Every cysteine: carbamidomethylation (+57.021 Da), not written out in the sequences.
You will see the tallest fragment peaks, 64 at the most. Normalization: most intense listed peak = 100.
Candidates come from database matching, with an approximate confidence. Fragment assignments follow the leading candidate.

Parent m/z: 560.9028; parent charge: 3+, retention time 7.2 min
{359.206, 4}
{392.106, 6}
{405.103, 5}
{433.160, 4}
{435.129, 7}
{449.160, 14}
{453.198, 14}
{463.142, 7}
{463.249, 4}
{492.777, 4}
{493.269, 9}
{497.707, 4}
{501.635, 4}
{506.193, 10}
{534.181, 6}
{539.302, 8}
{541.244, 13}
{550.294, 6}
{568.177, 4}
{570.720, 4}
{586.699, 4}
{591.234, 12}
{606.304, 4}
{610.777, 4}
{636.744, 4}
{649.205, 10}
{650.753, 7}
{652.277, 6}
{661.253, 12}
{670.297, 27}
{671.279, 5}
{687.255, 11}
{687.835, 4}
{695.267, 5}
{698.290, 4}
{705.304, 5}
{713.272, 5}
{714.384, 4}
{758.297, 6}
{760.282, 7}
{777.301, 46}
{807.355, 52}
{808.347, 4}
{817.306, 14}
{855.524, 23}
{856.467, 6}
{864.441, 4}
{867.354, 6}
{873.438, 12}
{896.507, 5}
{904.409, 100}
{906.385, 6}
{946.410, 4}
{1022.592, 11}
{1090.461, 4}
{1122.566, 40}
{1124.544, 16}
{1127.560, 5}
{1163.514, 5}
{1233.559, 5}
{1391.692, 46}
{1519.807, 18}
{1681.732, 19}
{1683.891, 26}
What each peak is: 541.244 [y4]; 670.297 [y5 +E]; 807.355 [y6 +H]; 904.409 [y7 +P]; 1090.461 [y9 +AD]; 449.160 [b3 +KCC]; 591.234 [b5 +AA]; 777.301 [b7 +AD]; 650.753 [b11 2+]; 652.277 [y5-H2O]; 760.282 [b7-NH3]; 497.707 [b9-NH3 2+]; 392.106 [internal CCA]; 463.142 [internal CCAA]; 687.255 [internal PHECY]; 758.297 [internal PHECYA]
Peptide: KCCAAADPHECYAK
Confidence: very strong, 99%
Chemical formula: C68H105N21O23S3
Matched intensity: 42%
Bond coverage: 7 of 13
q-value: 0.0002
Source protein: Albumin (ALB, P02768)
Protein's organism: Homo sapiens
Measured neutral mass: 1679.687 Da
Peptide ends: one end was not made by the enzyme

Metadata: Taxon: Homo sapiens. Cleaved with trypsin. The spectra were recorded on maXis.